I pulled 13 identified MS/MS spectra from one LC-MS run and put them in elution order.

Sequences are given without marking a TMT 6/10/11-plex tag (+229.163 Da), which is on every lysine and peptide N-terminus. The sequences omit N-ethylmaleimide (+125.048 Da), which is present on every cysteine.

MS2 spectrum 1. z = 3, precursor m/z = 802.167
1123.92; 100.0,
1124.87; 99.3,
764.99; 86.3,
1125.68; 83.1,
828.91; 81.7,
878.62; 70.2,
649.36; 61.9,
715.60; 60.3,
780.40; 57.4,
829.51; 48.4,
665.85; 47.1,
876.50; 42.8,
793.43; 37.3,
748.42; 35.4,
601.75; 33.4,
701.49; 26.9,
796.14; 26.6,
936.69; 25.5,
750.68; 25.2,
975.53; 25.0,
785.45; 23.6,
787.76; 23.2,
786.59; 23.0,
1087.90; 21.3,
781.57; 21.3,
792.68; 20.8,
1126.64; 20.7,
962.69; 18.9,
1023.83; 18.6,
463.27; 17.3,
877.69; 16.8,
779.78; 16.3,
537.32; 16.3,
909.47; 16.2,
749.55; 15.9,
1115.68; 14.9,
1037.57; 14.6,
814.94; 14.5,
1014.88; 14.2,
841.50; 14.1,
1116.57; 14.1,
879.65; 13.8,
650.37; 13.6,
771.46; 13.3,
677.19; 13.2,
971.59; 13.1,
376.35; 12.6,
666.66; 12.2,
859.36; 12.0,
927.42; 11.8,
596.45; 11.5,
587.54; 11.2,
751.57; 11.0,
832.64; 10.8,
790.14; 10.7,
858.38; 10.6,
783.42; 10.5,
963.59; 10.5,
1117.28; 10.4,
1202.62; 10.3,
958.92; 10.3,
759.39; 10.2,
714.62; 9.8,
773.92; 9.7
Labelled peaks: 376.35 -> y1 | 463.27 -> y2 | 649.36 -> y3 | 748.42 -> y4 | 876.50 -> y5 | 975.53 -> y6 | 601.75 -> y8^2 | 909.47 -> y11^2 | 587.54 -> b1 | 665.85 -> b5^2 | 715.60 -> b6^2 | 764.99 -> b7^2 | 828.91 -> b8^2 | 878.62 -> b9^2 | 971.59 -> b10^2 | 962.69 -> b10-H2O^2 | 1202.62 -> y8 or b4 | 796.14 -> parent-H2O^3 | 650.37 -> y3+i | 749.55 -> y4+i | 877.69 -> y5+i
Ranking: {"KKEEQVVQVWSK": "firm"}
PTMs: only the fixed ones
Theoretical neutral mass: 2403.4661 Da
Bonds covered: 9 of 11
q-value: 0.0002
Organism: Mus musculus

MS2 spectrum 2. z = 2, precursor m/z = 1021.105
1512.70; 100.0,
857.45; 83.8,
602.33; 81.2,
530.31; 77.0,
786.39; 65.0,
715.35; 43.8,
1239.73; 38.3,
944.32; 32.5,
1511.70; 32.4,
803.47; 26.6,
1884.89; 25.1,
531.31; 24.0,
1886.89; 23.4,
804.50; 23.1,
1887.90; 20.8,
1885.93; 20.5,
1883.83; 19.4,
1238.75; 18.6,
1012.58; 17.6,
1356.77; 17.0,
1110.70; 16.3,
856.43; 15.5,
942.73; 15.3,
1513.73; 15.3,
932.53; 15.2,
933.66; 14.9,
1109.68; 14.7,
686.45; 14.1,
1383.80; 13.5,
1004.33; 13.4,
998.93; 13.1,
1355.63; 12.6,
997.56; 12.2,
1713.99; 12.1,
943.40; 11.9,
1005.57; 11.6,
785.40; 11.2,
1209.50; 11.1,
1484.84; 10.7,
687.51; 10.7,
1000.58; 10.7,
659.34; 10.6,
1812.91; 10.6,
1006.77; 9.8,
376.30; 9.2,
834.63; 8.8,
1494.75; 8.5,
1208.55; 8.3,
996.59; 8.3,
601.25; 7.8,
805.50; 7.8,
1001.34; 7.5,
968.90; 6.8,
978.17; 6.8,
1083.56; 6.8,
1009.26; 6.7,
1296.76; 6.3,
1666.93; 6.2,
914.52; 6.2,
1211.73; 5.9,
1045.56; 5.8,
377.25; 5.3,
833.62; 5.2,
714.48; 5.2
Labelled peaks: 376.30 -> y1 | 530.31 -> y3 | 659.34 -> y4 | 803.47 -> y6 | 932.53 -> y7 | 1045.56 -> y8 | 1208.55 -> y9 | 1355.63 -> y10 | 857.45 -> y11^2 | 686.45 -> b2 | 833.62 -> b3 | 996.59 -> b4 | 1109.68 -> b5 | 1238.75 -> b6 | 1511.70 -> b9 | 785.40 -> y6-H2O | 786.39 -> y6-NH3 | 914.52 -> y7-H2O | 1494.75 -> b9-NH3 | 531.31 -> y3+i
Ranking: {"VKFYIEGSEPGK": "firm"}
PTMs: only the fixed ones
Theoretical neutral mass: 2040.1864 Da
Bonds covered: 9 of 11
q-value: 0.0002
Organism: Mus musculus

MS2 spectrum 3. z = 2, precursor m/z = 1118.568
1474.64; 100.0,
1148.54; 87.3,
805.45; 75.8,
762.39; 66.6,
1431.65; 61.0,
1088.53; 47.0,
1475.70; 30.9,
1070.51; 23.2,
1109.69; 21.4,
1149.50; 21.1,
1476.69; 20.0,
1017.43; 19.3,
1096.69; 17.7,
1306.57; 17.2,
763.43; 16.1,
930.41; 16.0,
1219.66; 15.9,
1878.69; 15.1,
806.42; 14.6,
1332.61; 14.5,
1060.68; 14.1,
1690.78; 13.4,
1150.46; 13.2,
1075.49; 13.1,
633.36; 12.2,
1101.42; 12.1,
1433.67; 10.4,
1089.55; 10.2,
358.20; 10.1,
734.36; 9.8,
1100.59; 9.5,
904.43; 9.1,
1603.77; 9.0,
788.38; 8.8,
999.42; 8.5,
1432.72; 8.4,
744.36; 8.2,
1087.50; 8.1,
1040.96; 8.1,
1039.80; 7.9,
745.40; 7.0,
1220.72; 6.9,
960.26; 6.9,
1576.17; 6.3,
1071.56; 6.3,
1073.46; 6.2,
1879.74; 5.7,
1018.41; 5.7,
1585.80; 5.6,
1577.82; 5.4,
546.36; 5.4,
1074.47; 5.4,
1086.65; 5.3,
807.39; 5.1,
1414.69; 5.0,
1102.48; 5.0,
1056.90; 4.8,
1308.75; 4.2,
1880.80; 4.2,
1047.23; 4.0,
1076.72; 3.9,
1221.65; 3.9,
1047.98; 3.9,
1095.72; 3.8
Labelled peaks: 805.45 -> y8 | 904.43 -> y9 | 1148.54 -> y11 | 1219.66 -> y12 | 1306.57 -> y13 | 1474.64 -> y15 | 1603.77 -> y16 | 1690.78 -> y17 | 358.20 -> b1 | 546.36 -> b3 | 633.36 -> b4 | 762.39 -> b5 | 930.41 -> b7 | 1017.43 -> b8 | 1088.53 -> b9 | 1332.61 -> b11 | 1431.65 -> b12 | 788.38 -> y8-NH3 | 1585.80 -> y16-H2O | 744.36 -> b5-H2O | 999.42 -> b8-H2O | 1070.51 -> b9-H2O | 1414.69 -> b12-NH3 | 734.36 -> a5 | 1109.69 -> parent-H2O^2 | 763.43 -> b5+i | 806.42 -> y8+i | 1018.41 -> b8+i | 1089.55 -> b9+i | 1149.50 -> y11+i | 1220.72 -> y12+i | 1432.72 -> b12+i | 1475.70 -> y15+i
Ranking: {"QSTSEPASAPFVPFSGGGQR": "good"}
PTMs: only the fixed ones
Theoretical neutral mass: 2235.1123 Da
Bonds covered: 9 of 19
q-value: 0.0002
Organism: Mus musculus

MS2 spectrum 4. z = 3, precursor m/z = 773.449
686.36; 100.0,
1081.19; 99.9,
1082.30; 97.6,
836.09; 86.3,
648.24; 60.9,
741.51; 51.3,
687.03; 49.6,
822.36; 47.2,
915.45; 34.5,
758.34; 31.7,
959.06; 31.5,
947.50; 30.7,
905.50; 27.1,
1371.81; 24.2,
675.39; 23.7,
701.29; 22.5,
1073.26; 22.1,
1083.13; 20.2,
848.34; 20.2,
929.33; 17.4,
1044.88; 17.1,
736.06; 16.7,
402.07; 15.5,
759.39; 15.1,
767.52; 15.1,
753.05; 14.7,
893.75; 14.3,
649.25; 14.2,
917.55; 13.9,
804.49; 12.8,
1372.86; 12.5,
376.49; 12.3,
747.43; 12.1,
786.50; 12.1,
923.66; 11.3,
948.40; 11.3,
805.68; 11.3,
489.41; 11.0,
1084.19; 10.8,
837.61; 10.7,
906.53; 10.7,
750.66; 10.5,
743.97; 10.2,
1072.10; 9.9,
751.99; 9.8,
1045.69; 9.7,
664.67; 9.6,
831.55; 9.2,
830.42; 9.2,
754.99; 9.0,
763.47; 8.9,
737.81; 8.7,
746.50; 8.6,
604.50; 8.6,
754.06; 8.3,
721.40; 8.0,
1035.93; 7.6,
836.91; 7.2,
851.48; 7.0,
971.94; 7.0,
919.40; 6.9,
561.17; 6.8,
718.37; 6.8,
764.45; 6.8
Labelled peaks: 489.41 -> y2 | 675.39 -> y4 | 804.49 -> y5 | 917.55 -> y6 | 1371.81 -> y8 | 686.36 -> y8^2 | 736.06 -> y9^2 | 836.09 -> y11^2 | 893.75 -> y12^2 | 959.06 -> y13^2 | 402.07 -> b2 | 648.24 -> b4 | 747.43 -> b5 | 848.34 -> b6 | 947.50 -> b7 | 701.29 -> b9^2 | 758.34 -> b10^2 | 822.36 -> b11^2 | 915.45 -> b13^2 | 971.94 -> b14^2 | 830.42 -> b6-H2O | 919.40 -> a7 | 786.50 -> y10^2 or y5-H2O | 767.52 -> parent-H2O^3 | 649.25 -> b4+i | 948.40 -> b7+i | 1372.86 -> y8+i
Ranking: {"GDMDVTVPKLEGELK": "firm"}
PTMs: only the fixed ones
Theoretical neutral mass: 2317.3172 Da
Bonds covered: 11 of 14
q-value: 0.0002
Organism: Mus musculus

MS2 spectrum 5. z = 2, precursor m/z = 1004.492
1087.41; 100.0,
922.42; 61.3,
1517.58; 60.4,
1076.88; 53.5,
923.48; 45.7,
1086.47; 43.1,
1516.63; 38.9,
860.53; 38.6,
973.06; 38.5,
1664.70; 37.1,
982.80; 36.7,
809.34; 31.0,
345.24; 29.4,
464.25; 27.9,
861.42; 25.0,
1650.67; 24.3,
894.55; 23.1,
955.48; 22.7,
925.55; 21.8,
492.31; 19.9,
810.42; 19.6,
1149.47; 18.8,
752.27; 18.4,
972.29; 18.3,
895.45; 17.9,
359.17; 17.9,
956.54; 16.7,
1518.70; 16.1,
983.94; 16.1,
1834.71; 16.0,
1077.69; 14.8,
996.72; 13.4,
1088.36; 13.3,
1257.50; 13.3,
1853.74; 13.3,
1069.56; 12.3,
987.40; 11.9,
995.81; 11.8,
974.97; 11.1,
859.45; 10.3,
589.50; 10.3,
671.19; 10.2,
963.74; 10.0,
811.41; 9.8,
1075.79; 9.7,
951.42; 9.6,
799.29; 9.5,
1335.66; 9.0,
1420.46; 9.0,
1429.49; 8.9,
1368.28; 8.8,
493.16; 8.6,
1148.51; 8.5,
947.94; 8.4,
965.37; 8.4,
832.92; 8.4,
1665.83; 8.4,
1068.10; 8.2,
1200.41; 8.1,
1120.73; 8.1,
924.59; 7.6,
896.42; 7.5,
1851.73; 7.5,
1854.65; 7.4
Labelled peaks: 359.17 -> y3 | 860.53 -> y7 | 1086.47 -> y9 | 1516.63 -> y13 | 345.24 -> b1 | 492.31 -> b2 | 589.50 -> b3 | 752.27 -> b4 | 809.34 -> b5 | 922.42 -> b6 | 1148.51 -> b8 | 972.29 -> y8-NH3 | 464.25 -> a2 | 894.55 -> a6 | 493.16 -> b2+i | 810.42 -> b5+i | 861.42 -> y7+i | 923.48 -> b6+i
Ranking: {"DFPYGIPECGTDALR": "firm"}
PTMs: only the fixed ones
Theoretical neutral mass: 2006.9611 Da
Bonds covered: 8 of 14
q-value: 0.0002
Organism: Mus musculus

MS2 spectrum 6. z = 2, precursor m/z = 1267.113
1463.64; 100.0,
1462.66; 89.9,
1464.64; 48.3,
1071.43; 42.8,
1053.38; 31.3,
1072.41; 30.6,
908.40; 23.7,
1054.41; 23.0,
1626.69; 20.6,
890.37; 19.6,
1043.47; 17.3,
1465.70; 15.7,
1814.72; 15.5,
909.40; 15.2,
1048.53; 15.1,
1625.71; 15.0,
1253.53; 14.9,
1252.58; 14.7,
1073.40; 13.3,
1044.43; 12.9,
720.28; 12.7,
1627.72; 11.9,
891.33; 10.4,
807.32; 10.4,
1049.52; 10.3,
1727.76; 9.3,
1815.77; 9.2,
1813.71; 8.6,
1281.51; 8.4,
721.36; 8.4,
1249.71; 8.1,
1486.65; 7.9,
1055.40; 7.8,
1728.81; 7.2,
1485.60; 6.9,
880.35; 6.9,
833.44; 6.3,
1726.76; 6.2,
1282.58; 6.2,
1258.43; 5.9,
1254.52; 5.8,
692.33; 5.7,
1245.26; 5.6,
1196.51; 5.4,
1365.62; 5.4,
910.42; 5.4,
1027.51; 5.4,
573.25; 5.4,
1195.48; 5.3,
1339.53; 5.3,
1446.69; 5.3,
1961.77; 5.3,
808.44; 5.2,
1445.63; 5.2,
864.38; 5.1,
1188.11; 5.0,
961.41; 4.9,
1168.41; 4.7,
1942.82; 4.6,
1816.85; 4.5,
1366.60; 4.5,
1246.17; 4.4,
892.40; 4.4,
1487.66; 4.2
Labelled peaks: 833.44 -> y7 | 961.41 -> y8 | 1048.53 -> y9 | 1195.48 -> y10 | 1252.58 -> y11 | 1365.62 -> y12 | 1462.66 -> y13 | 1625.71 -> y14 | 1726.76 -> y15 | 573.25 -> b2 | 807.32 -> b4 | 908.40 -> b5 | 1071.43 -> b6 | 1168.41 -> b7 | 1281.51 -> b8 | 1485.60 -> b10 | 1445.63 -> y13-NH3 | 1942.82 -> y17-H2O | 890.37 -> b5-H2O | 1053.38 -> b6-H2O | 692.33 -> a3 | 880.35 -> a5 | 1043.47 -> a6 | 1253.53 -> a8 | 720.28 -> y6 or b3 | 1813.71 -> y16 or b13 | 808.44 -> b4+i | 891.33 -> b5-H2O+i | 909.40 -> b5+i | 1049.52 -> y9+i | 1054.41 -> b6-H2O+i | 1072.41 -> b6+i | 1282.58 -> b8+i | 1366.60 -> y12+i | 1446.69 -> y13-NH3+i | 1463.64 -> y13+i | 1486.65 -> b10+i
Ranking: {"DCFSTYPLGFSQLQASQMR": "firm"}
PTMs: only the fixed ones
Theoretical neutral mass: 2532.1980 Da
Bonds covered: 10 of 18
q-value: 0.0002
Organism: Mus musculus

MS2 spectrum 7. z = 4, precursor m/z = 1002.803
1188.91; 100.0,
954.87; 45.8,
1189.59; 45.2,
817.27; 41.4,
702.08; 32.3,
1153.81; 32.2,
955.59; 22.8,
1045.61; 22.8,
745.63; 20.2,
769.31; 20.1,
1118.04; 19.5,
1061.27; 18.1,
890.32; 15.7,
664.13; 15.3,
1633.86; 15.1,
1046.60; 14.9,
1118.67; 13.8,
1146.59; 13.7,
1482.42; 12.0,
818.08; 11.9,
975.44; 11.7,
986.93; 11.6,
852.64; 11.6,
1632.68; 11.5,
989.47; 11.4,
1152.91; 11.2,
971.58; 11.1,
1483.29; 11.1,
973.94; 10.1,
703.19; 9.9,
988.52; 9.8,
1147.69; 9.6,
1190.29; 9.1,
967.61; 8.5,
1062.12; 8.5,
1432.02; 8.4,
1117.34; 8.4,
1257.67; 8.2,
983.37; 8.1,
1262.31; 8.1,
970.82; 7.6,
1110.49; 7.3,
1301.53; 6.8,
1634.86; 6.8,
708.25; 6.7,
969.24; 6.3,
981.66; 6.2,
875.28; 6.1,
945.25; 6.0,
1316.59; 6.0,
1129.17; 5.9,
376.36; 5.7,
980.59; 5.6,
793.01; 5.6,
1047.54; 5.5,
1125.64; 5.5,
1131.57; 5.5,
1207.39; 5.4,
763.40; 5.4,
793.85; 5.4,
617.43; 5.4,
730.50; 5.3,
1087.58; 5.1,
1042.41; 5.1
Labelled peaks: 376.36 -> y1 | 617.43 -> y3 | 730.50 -> y4 | 1045.61 -> y7 | 1146.59 -> y8 | 1632.68 -> y12 | 817.27 -> y12^2 | 852.64 -> y13^2 | 1061.27 -> b16^2 | 1118.04 -> b17^2 | 1152.91 -> b18^2 | 1188.91 -> b19^2 | 1301.53 -> b21^2 | 1432.02 -> b23^2 | 1482.42 -> b24^2 | 1046.60 -> y7+i | 1147.69 -> y8+i
Ranking: {"KEQGTLTGMNETSATLIAAPQNFTPSMILQK": "good"}
PTMs: only the fixed ones
Theoretical neutral mass: 4007.1680 Da
Bonds covered: 10 of 30
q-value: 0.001
Organism: Mus musculus

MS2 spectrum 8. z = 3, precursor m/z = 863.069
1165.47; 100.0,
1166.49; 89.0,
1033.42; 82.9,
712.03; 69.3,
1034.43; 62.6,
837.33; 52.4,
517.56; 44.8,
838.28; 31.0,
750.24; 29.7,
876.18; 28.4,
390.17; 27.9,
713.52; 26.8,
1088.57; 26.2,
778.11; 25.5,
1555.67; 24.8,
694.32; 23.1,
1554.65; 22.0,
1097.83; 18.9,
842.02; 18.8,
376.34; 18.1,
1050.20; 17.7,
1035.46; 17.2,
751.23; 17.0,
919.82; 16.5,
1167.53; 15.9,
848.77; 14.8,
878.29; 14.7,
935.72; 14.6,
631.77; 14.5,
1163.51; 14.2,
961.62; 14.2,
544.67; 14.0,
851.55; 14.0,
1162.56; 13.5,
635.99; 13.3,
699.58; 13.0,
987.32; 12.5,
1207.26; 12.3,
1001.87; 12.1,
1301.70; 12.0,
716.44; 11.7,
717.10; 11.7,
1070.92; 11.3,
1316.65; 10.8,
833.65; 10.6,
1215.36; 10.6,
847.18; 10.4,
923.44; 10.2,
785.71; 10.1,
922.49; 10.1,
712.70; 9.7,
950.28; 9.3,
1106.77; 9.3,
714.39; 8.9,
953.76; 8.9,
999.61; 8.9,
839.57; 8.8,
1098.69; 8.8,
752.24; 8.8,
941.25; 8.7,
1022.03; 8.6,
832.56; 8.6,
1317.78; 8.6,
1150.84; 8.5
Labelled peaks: 750.24 -> y5 | 837.33 -> y6 | 1033.42 -> y8 | 517.56 -> y8^2 | 1162.56 -> y9 | 712.03 -> y11^2 | 1150.84 -> y17^2 | 694.32 -> b4 | 922.49 -> b5 | 1165.47 -> b7 | 713.52 -> b9^2 | 1554.65 -> b10 | 778.11 -> b10^2 | 876.18 -> b12^2 | 1207.26 -> b17^2 | 751.23 -> y5+i | 838.28 -> y6+i | 1034.43 -> y8+i | 1166.49 -> b7+i | 1555.67 -> b10+i
Ranking: {"GFFICDQPYEPVSPYSCR": "good"}
PTMs: only the fixed ones
Theoretical neutral mass: 2586.1762 Da
Bonds covered: 9 of 17
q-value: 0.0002
Organism: Mus musculus

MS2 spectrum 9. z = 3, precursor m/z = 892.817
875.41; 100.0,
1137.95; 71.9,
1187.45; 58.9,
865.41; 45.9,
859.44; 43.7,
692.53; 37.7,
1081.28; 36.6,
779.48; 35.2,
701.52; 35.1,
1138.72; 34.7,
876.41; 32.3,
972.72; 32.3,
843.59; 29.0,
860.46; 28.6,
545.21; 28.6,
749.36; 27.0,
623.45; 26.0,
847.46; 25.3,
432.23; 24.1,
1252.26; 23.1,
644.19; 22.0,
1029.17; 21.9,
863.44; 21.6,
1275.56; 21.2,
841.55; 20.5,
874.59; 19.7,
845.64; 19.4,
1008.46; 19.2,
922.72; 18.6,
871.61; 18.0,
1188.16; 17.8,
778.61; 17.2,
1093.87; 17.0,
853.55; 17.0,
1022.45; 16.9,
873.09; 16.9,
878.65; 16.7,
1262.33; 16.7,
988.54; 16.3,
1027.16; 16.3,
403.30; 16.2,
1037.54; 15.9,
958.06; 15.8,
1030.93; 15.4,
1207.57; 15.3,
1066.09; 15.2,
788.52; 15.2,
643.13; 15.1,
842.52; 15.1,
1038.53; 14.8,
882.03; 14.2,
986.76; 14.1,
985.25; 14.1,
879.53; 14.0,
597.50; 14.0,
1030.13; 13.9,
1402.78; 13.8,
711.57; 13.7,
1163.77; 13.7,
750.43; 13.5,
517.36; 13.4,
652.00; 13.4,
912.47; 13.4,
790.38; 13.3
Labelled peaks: 403.30 -> y3 | 644.19 -> y5 | 859.44 -> y7 | 972.72 -> y8 | 1275.56 -> y11 | 790.38 -> y14^2 | 841.55 -> b6 | 652.00 -> b11^2 | 701.52 -> b12^2 | 1081.28 -> b19^2 | 1137.95 -> b20^2 | 1187.45 -> b21^2 | 692.53 -> b12-H2O^2 | 778.61 -> b14-H2O^2 | 860.46 -> y7+i
Ranking: {"VQVLTAGSLM[+15.9949]GVGDMISQQLVER": "good"}
PTMs: oxidation on M10
Theoretical neutral mass: 2675.4189 Da
Bonds covered: 10 of 22
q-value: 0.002
Organism: Mus musculus

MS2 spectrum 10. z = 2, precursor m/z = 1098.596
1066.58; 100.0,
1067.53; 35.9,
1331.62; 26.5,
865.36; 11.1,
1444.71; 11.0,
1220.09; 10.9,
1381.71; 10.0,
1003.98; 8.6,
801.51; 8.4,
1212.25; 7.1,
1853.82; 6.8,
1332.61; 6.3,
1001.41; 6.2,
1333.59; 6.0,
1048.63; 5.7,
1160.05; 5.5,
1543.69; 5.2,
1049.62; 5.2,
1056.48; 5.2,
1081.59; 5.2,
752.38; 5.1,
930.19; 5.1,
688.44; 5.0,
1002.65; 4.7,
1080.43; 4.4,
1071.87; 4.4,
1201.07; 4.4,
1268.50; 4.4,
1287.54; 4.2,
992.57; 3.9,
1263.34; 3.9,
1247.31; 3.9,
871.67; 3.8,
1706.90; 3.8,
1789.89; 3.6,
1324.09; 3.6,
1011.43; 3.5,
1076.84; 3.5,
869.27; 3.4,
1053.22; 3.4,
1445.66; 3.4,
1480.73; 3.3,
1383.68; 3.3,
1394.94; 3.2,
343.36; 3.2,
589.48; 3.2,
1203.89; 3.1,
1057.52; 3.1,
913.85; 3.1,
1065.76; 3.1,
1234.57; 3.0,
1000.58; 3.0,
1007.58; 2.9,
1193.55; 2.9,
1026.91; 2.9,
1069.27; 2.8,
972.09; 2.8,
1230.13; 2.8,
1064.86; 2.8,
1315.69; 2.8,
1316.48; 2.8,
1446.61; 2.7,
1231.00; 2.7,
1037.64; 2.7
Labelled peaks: 1000.58 -> y10 | 1234.57 -> y12 | 1331.62 -> y13 | 1444.71 -> y14 | 1543.69 -> y15 | 1853.82 -> y17 | 752.38 -> b4 | 865.36 -> b5 | 1081.59 -> a7 | 1332.61 -> y13+i | 1445.66 -> y14+i
Ranking: {"IM[+15.9949]YVLPFSMGPVGSPLSR": "good"}
PTMs: oxidation on M2
Theoretical neutral mass: 2195.1686 Da
Bonds covered: 6 of 17
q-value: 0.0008
Organism: Mus musculus

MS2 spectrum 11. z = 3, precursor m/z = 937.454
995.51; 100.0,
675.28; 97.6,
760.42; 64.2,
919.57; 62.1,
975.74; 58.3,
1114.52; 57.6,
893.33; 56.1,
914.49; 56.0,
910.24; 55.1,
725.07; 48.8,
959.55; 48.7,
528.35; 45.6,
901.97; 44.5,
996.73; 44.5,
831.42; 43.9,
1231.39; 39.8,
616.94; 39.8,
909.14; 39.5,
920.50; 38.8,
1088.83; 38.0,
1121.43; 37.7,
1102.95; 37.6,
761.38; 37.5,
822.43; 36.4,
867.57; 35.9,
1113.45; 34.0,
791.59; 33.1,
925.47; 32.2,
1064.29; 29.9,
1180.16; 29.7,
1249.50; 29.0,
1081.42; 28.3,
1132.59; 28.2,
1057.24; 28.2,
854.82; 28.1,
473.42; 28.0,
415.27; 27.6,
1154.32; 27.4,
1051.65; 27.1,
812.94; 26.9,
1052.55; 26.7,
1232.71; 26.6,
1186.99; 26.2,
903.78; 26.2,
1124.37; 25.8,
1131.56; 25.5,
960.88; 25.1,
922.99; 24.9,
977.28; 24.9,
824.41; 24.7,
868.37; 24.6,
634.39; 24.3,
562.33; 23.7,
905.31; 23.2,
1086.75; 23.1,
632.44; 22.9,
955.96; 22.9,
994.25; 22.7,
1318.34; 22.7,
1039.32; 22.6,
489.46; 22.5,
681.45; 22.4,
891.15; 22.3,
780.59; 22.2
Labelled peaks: 634.39 -> y6 | 893.33 -> y9 | 1121.43 -> y10 | 1249.50 -> y11 | 867.57 -> b5 | 995.51 -> b6 | 725.07 -> b11^2 | 959.55 -> b14^2 | 1088.83 -> b17^2 | 1132.59 -> b18^2 | 1180.16 -> b19-H2O^2 | 868.37 -> b5+i
Ranking: {"VMEMFQPSAVVLQCGSDSLSGDR": "good"}
PTMs: only the fixed ones
Theoretical neutral mass: 2809.3288 Da
Bonds covered: 8 of 22
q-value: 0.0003
Organism: Mus musculus

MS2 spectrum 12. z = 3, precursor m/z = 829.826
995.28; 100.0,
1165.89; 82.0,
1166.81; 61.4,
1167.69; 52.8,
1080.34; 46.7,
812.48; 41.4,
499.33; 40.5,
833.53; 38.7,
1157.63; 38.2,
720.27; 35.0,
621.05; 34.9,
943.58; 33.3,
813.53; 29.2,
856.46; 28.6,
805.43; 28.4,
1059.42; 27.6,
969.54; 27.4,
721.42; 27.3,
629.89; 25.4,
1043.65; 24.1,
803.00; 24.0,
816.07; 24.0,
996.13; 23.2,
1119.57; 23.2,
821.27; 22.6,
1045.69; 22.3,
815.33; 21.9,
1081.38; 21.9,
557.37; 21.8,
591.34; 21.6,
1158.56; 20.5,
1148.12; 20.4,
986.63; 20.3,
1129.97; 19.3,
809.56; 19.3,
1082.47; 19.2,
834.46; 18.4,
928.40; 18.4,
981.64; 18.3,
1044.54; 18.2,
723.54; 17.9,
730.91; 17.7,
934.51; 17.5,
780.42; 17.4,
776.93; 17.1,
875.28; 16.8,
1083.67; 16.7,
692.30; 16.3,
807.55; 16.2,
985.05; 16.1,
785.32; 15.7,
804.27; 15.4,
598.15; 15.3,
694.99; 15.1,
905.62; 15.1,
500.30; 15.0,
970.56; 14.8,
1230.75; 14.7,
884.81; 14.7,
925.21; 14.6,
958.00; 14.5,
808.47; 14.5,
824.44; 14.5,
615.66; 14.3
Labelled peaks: 499.33 -> y4 | 856.46 -> y5 | 969.54 -> y6 | 615.66 -> y8^2 | 884.81 -> y13^2 | 1080.34 -> y15^2 | 557.37 -> b2 | 720.27 -> b3 | 833.53 -> b4 | 1157.63 -> b7 | 629.89 -> b8^2 | 995.28 -> b12^2 | 621.05 -> b8-H2O^2 | 692.30 -> a3 | 1043.65 -> b6 or b13^2 | 500.30 -> y4+i | 834.46 -> b4+i | 970.56 -> y6+i | 1158.56 -> b7+i
Ranking: {"VCYLPLNTFLLKPVQR": "firm"}
PTMs: only the fixed ones
Theoretical neutral mass: 2486.4489 Da
Bonds covered: 9 of 15
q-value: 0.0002
Organism: Mus musculus

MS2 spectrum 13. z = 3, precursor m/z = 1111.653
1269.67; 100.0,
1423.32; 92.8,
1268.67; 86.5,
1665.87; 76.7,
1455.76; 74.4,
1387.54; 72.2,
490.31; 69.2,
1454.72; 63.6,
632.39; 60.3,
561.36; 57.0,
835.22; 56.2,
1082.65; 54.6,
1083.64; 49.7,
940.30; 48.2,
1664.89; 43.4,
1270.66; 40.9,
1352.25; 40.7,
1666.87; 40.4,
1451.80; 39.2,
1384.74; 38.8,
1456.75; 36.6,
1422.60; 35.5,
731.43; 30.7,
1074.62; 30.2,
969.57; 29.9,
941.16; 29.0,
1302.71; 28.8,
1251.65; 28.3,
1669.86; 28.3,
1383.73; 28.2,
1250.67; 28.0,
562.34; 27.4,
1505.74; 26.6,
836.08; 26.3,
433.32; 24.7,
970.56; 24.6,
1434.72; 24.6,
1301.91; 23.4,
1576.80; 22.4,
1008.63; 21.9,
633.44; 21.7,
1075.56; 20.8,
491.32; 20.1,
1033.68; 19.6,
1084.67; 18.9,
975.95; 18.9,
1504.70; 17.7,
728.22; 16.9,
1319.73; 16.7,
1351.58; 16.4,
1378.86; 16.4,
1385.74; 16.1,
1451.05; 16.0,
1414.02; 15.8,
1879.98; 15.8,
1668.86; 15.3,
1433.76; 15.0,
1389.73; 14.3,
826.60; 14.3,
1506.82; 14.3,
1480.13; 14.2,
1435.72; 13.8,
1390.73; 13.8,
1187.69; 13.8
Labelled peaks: 433.32 -> y2 | 490.31 -> y3 | 561.36 -> y4 | 632.39 -> y5 | 731.43 -> y6 | 1074.62 -> y9 | 1187.69 -> y10 | 1668.86 -> y15 | 835.22 -> y15^2 | 940.30 -> y17^2 | 975.95 -> y18^2 | 1389.73 -> y26^2 | 969.57 -> b7 | 1268.67 -> b10 | 1383.73 -> b11 | 1454.72 -> b12 | 1664.89 -> b14 | 1301.91 -> b23^2 | 1351.58 -> b24^2 | 1422.60 -> b26^2 | 1451.05 -> b27^2 | 1250.67 -> b10-H2O | 1082.65 -> b8 or y20^2 | 491.32 -> y3+i | 562.34 -> y4+i | 633.44 -> y5+i | 1075.56 -> y9+i
Ranking: {"LPDLTTVISVDAPLPGTLLLDDIVAAGGK": "firm"}
PTMs: only the fixed ones
Theoretical neutral mass: 3331.9260 Da
Bonds covered: 13 of 28
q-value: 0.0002
Organism: Mus musculus

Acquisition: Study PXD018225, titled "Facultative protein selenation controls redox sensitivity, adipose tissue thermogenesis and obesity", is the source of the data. The sample is from Mus musculus. Enzymatic digestion was performed using trypsin. These are CID spectra acquired on LTQ Orbitrap Velos. Expect fragment mass errors of up to 0.5 m/z.